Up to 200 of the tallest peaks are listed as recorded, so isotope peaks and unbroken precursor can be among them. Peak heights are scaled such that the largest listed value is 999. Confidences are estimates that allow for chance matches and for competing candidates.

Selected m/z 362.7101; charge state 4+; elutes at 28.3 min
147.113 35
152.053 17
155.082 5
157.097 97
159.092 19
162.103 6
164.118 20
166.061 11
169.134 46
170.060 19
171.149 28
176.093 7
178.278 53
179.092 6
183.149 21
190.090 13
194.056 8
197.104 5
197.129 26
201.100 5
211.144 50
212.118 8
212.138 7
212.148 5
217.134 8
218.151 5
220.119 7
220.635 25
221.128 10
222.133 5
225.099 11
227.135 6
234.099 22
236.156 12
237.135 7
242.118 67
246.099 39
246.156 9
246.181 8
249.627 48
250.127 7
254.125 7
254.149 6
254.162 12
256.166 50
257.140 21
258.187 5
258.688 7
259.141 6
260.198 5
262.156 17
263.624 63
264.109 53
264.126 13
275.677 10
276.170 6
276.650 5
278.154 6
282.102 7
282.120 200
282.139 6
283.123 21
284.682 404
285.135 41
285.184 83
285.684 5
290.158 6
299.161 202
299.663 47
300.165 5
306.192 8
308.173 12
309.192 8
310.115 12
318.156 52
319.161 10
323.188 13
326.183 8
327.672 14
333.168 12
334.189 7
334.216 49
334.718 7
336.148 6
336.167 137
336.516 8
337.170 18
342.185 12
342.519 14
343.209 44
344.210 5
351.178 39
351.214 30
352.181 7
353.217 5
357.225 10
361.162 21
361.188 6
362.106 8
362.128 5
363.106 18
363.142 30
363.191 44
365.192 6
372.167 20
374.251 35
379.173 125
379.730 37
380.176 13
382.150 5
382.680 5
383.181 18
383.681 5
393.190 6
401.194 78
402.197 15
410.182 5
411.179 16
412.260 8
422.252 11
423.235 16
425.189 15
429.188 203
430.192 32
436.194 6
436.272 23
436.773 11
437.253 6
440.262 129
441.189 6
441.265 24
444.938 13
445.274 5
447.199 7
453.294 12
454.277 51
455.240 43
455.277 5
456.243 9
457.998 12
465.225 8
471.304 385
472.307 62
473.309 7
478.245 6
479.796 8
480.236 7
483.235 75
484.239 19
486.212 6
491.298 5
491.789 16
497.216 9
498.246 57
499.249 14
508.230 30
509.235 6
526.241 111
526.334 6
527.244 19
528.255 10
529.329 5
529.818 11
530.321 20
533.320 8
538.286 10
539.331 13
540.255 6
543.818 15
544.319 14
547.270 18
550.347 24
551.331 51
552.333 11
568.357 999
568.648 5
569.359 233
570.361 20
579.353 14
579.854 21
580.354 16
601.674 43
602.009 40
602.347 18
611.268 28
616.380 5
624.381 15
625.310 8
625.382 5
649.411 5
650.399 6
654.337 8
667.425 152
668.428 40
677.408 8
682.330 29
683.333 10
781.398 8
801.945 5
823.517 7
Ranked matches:
  GSHFPVGVVPPRAK (prob. 99%)
Molecular formula: C67H106N20O16 | Precursor mass error: +1.2 ppm | Explained intensity: 61% | Source protein: Pleckstrin homology domain-containing family A member 5 (PLEKHA5, Q9HAU0) | Location: 841-854 | Protein's organism: Homo sapiens | Measured neutral mass: 1446.811 Da | Order not shown by the fragments: G1-H3
Interpreted peaks: y1 147.113, y2 218.151, y3 374.251, y4 471.304, y4++ 236.156, y5 568.357, y5++ 284.682, y6 667.425, y6++ 334.216, y8 823.517, y8++ 412.260, b3 282.120, b4 429.188, b5 526.241, b5++ 263.624, b6 625.310, b7 682.330, b8 781.398, y3-NH3 357.225, y4-H2O 453.294, y4-NH3 454.277, y5-NH3 551.331, y5-NH3++ 276.170, y6-NH3 650.399, b3-H2O 264.109, b4-H2O 411.179, b5-H2O 508.230, a3 254.125, a4 401.194, a5 498.246, a7 654.337, internal VG 157.097, internal PV-CO 169.134, internal SH-CO 197.104, internal PV 197.129, internal SH 225.099, internal PVG 254.149, internal PR 254.162, internal VGV 256.166, internal HF-CO 257.140, internal HF 285.135, internal PPR 351.214, internal PVGV 353.217, internal SHF 372.167, internal PPRA 422.252, b5++ M+1 264.126, b3 M+1 283.123, y5++ M+1 285.184, y5++ M+2 285.684, y6++ M+1 334.718, a4 M+1 402.197, b4 M+1 430.192, y4-NH3 M+1 455.277, y4 M+1 472.307, y4 M+2 473.309, a5 M+1 499.249, b5-H2O M+1 509.235, b5 M+1 527.244, y5-NH3 M+1 552.333, y5 M+1 569.359, y5 M+2 570.361, y6 M+1 668.428, b7 M+1 683.333

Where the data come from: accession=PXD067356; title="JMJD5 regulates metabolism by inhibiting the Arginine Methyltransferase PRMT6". The study covers Homo sapiens and Mus musculus. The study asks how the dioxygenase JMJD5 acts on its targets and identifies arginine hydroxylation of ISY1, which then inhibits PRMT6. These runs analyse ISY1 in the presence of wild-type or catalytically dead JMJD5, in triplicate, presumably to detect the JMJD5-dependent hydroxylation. Sample details: genotype: JMJD5 wild type. Digestion enzyme: trypsin. Fragmentation was carried out by HCD, with Orbitrap Fusion Lumos as the instrument.